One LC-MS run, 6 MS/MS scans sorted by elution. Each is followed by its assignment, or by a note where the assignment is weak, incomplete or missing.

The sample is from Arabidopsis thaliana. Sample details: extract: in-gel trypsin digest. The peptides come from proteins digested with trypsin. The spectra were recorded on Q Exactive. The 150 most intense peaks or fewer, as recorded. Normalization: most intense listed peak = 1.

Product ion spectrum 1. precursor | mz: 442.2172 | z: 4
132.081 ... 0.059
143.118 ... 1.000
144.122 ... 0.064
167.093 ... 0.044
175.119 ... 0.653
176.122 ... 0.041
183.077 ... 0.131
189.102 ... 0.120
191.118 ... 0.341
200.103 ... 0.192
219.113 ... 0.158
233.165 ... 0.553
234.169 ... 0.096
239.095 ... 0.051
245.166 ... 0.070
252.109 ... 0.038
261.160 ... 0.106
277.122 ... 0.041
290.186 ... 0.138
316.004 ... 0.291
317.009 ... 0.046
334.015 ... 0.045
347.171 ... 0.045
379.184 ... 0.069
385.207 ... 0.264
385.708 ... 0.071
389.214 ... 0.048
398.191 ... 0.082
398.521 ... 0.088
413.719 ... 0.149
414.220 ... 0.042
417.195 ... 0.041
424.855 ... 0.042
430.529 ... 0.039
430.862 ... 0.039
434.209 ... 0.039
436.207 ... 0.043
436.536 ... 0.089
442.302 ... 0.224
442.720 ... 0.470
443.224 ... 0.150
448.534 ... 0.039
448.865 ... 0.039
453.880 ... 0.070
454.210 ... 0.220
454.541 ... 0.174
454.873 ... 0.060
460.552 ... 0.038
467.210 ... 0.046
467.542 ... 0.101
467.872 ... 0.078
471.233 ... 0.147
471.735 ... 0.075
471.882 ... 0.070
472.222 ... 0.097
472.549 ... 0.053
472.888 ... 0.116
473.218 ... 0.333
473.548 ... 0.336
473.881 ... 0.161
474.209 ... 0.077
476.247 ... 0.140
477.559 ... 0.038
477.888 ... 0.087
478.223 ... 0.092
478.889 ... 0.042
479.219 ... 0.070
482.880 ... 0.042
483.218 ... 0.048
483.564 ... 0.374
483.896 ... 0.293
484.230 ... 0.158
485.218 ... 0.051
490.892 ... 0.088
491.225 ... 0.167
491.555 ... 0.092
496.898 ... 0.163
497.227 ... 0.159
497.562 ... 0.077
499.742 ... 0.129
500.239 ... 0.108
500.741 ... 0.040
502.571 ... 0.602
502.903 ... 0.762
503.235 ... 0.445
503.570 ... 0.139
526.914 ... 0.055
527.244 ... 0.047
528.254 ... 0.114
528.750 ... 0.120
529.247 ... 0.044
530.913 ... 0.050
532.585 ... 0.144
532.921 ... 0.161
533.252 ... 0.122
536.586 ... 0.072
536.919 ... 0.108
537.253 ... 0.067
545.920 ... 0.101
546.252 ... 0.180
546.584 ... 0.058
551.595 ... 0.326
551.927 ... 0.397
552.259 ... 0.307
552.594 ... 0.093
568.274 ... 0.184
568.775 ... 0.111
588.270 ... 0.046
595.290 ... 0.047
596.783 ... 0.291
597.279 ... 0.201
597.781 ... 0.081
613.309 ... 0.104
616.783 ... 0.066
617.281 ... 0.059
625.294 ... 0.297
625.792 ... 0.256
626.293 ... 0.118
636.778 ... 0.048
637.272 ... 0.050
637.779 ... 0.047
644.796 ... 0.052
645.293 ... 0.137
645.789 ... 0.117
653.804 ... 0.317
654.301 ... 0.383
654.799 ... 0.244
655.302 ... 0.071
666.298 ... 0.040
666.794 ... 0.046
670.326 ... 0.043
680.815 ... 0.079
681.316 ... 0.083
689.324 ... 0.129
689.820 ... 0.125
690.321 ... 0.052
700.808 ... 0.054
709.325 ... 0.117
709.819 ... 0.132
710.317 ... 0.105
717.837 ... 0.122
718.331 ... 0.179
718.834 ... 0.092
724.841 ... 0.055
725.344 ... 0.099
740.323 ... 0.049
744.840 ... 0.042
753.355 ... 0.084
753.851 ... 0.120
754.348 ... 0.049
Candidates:
* LFAQNHND(cam)RHSVDR, 0.45
* LFAQNHNDRH(cam)SVDR, 0.20
* LFAQNH(cam)NDRHSVDR, 0.05
The site of the modification is ambiguous.
Fragment annotation under the best match: 502.903 [y12(3+) iso1] | 175.119 [y1] | 502.571 [y12(3+)] | 233.165 [a2] | 503.235 [y12(3+) iso2] | 551.927 [y13(3+) iso1] | 654.301 [y10(2+) iso1] | 551.595 [y13(3+)] | 653.804 [y10(2+)] | 552.259 [y13(3+) iso2] | 596.783 [y9(2+)] | 385.207 [y6(2+)] | 654.799 [y10(2+) iso2] | 597.279 [y9(2+) iso1] | 568.274 [b9-H2O(2+)] | 471.233 [y7(2+)] | 476.247 [y4] | 503.570 [y12(3+) iso3] | 645.293 [y10-NH3(2+)] | 689.324 [b11(2+)] | 689.820 [b11(2+) iso1] | 717.837 [y11(2+)] | 753.851 [y12(2+) iso1] | 645.789 [y10-NH3(2+) iso1] | 709.325 [y11-NH3(2+)] | 528.254 [y8(2+)] | 568.775 [b9-H2O(2+) iso1] | 261.160 [b2] | 613.309 [y5] | 234.169 [a2 iso1] | 552.594 [y13(3+) iso3] | 398.521 [y9(3+) iso1] | 753.355 [y12(2+)] | 681.316 [b11-NH3(2+) iso1] | 398.191 [y9(3+)] | 597.781 [y9(2+) iso2] | 680.815 [b11-NH3(2+)] | 471.735 [y7(2+) iso1] | 385.708 [y6(2+) iso1] | 655.302 [y10(2+) iso3] | 644.796 [y10-H2O(2+)] | 690.321 [b11(2+) iso2] | 754.348 [y12(2+) iso2] | 389.214 [y3] | 595.290 [y5-H2O] | 588.270 [y9-NH3(2+)] | 347.171 [int(FAQ)] | 436.207 [y10(3+)] | 744.840 [y12-NH3(2+)] | 176.122 [y1 iso1]

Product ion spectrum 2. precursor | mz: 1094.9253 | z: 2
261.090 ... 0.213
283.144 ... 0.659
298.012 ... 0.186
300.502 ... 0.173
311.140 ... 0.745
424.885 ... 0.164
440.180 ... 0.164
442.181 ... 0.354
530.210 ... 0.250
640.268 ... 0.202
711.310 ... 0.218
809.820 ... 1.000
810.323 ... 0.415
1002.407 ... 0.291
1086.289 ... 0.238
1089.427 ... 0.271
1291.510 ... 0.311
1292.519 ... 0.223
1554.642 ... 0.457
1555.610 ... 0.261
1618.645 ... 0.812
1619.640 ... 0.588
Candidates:
* FYMEPETSDSGSM(ox)ASGSM(diox)AR, 0.35
Fragment annotation: 809.820 [y16(2+)] | 1618.645 [y16] | 311.140 [b2] | 283.144 [a2] | 1619.640 [y16 iso1] | 1554.642 [y16-CH4SO] | 810.323 [y16(2+) iso1] | 442.181 [b3] | 1291.510 [y13] | 1002.407 [y10] | 1089.427 [y11] | 530.210 [int(PETSD)] | 1292.519 [y13 iso1] | 711.310 [y7] | 261.090 [int(ME)] | 640.268 [y6]

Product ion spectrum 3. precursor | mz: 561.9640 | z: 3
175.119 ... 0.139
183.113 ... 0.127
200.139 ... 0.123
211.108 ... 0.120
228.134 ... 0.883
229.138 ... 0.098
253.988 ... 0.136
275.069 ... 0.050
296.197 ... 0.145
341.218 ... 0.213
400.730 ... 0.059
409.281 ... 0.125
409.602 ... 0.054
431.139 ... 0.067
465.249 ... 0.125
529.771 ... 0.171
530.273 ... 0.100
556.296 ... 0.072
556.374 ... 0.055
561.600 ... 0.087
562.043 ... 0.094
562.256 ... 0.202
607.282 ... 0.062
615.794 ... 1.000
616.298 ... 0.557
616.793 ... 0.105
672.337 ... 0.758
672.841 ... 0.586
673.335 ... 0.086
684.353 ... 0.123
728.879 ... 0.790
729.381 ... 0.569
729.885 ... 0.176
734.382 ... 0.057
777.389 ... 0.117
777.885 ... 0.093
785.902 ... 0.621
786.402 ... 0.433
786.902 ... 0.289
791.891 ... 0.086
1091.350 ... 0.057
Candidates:
* INLLD(cam)EEVGAGGQRR, 0.75
Fragment annotation: 615.794 [y11(2+)] | 228.134 [b2] | 728.879 [y13(2+)] | 672.337 [y12(2+)] | 785.902 [y14(2+)] | 672.841 [y12(2+) iso1] | 729.381 [y13(2+) iso1] | 616.298 [y11(2+) iso1] | 786.402 [y14(2+) iso1] | 786.902 [y14(2+) iso2] | 341.218 [b3] | 729.885 [y13(2+) iso2] | 529.771 [y10(2+)] | 175.119 [y1] | 465.249 [y9(2+)] | 200.139 [a2] | 684.353 [y7-NH3] | 211.108 [b2-NH3] | 777.389 [y14-NH3(2+)] | 530.273 [y10(2+) iso1] | 229.138 [b2 iso1] | 777.885 [y14-NH3(2+) iso1] | 431.139 [int(D(cam)EE)] | 607.282 [y11-NH3(2+)] | 400.730 [y8(2+)]

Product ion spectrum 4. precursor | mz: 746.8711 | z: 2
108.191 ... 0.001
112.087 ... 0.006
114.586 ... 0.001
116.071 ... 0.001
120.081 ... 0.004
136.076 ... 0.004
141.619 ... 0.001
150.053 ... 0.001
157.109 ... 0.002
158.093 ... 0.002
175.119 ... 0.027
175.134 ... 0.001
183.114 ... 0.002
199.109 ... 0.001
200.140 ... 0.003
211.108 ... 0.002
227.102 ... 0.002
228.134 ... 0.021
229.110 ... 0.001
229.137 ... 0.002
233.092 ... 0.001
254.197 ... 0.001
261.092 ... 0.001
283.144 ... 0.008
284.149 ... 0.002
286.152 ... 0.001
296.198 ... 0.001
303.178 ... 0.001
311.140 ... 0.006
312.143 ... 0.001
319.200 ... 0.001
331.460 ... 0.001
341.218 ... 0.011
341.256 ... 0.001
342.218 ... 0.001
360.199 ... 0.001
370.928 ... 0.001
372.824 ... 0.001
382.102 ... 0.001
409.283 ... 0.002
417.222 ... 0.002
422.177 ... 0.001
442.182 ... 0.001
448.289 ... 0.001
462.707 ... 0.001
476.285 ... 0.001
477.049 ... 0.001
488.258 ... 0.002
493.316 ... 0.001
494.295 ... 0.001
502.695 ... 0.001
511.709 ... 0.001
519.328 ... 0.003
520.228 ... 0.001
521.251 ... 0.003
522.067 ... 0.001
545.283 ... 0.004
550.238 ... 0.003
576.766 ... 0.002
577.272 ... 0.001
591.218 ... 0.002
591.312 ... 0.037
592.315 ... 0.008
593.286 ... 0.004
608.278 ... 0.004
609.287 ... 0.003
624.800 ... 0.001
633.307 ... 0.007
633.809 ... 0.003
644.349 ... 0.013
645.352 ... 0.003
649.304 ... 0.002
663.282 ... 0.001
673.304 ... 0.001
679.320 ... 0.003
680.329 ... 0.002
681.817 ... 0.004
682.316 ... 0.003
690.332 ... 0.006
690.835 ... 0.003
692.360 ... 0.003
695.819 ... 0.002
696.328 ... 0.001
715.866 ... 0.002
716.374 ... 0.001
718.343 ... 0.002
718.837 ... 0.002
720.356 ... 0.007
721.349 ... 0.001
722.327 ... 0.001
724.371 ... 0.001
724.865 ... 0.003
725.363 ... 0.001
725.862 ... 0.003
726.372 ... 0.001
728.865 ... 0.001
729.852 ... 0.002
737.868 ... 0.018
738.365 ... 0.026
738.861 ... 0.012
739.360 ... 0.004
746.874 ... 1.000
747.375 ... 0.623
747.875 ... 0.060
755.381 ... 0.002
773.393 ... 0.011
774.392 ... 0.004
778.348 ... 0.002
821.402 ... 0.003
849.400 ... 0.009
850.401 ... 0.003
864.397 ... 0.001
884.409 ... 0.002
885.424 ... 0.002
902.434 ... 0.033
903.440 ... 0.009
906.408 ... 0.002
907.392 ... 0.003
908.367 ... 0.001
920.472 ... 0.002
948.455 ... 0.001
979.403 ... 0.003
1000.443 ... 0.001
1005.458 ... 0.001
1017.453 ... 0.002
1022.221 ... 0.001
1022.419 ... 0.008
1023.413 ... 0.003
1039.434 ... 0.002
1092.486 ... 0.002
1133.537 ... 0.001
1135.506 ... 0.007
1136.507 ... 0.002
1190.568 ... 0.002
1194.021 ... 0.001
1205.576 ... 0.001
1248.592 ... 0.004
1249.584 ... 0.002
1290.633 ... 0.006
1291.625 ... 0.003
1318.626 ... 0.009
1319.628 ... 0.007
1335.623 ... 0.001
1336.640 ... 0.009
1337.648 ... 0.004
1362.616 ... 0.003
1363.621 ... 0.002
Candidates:
* INLLDEEVGAGGQR + a sodium ion in place of a proton (+21.982 Da) (site open), 0.90
Fragment annotation: 746.874 [precursor(2+)] | 747.375 [precursor(2+) iso1] | 747.875 [precursor(2+) iso2] | 591.312 [b5] | 902.434 [y9] | 175.119 [y1] | 738.365 [precursor-NH3(2+)] | 228.134 [b2] | 737.868 [precursor-H2O(2+)] | 644.349 [y7] | 738.861 [precursor-NH3(2+) iso1] | 341.218 [b3] | 773.393 [y8] | 903.440 [y9 iso1] | 1318.626 [b13] | 849.400 [b7] | 592.315 [b5 iso1] | 1022.419 [y10-NH3] | 1319.628 [b13 iso1] | 1135.506 [y11-NH3] | 720.356 [b6] | 633.307 [y12(2+)] | 690.332 [y13(2+)] | 112.087 [imm(R-NH3)] | 1290.633 [a13] | 1248.592 [y12-NH3] | 545.283 [y6] | 681.817 [y13-NH3(2+)] | 774.392 [y8 iso1] | 739.360 [precursor-NH3(2+) iso2] | 821.402 [a7] | 633.809 [y12(2+) iso1] | 1362.616 [y13-NH3] | 682.316 [y13-NH3(2+) iso1] | 200.140 [a2] | 692.360 [a6] | 645.352 [y7 iso1] | 690.835 [y13(2+) iso1] | 850.401 [b7 iso1] | 1136.507 [y11-NH3 iso1] | 1190.568 [b12] | 158.093 [y1-NH3] | 157.109 [y1-H2O] | 211.108 [b2-NH3] | 755.381 [y8-H2O] | 1039.434 [y10] | 417.222 [y4] | 488.258 [y5] | 1363.621 [y13-NH3 iso1] | 229.137 [b2 iso1] | 576.766 [y11(2+)] | 1133.537 [b11] | 286.152 [y2-NH3] | 342.218 [b3 iso1] | 520.228 [y10(2+)] | 624.800 [y12-NH3(2+)] | 511.709 [y10-NH3(2+)] | 303.178 [y2] | 360.199 [y3] | 577.272 [y11(2+) iso1]

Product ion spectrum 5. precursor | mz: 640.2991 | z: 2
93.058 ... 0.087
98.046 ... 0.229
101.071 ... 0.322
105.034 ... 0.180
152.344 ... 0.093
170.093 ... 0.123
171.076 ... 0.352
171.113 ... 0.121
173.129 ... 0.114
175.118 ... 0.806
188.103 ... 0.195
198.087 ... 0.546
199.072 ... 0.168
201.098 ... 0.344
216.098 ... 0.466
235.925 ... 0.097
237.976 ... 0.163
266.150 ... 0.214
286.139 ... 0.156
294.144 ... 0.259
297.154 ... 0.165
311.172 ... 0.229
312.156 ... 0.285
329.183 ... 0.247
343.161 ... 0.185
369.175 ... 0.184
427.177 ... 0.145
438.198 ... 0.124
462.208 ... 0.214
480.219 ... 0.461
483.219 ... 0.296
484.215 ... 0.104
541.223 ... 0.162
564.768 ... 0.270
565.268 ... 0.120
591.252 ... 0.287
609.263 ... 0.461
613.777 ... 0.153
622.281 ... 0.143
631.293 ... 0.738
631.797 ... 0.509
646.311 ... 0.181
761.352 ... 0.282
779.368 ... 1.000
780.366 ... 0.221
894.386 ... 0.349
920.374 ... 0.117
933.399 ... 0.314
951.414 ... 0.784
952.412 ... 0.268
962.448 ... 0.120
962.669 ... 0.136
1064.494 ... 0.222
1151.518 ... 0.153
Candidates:
* QSLGDGLESW(diox)R, 0.90
PTMs: dioxidation on W10 | Cleavages seen: 8 of 10 | Order not fixed by the main ion series: G6-L7, S9-W10
Fragment annotation: 779.368 [y6] | 175.118 [y1] | 951.414 [y8] | 631.293 [precursor-H2O(2+)] | 198.087 [b2-H2O] | 631.797 [precursor-H2O(2+) iso1] | 216.098 [b2] | 480.219 [y3] | 609.263 [y4] | 894.386 [y7] | 101.071 [a1] | 933.399 [y8-H2O] | 483.219 [b5-H2O] | 591.252 [y4-H2O] | 312.156 [b3-NH3] | 761.352 [y6-H2O] | 952.412 [y8 iso1] | 329.183 [b3] | 311.172 [b3-H2O] | 1064.494 [y9] | 780.366 [y6 iso1] | 462.208 [y3-H2O] | 188.103 [a2] | 343.161 [int(LGDG)] | 369.175 [b4-NH3] | 199.072 [b2-NH3] | 541.223 [b6-NH3] | 286.139 [int(LGD)] | 1151.518 [y10] | 171.113 [int(LG)]

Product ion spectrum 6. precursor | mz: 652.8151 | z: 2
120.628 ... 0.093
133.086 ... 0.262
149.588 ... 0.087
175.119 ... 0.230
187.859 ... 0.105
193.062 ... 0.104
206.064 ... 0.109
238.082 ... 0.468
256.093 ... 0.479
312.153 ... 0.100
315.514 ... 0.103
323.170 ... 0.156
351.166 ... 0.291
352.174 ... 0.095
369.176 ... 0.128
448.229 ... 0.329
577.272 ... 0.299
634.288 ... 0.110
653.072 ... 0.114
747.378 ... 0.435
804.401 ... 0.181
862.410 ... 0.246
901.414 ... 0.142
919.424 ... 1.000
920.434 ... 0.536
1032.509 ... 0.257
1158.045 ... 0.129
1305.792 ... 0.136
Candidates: unassigned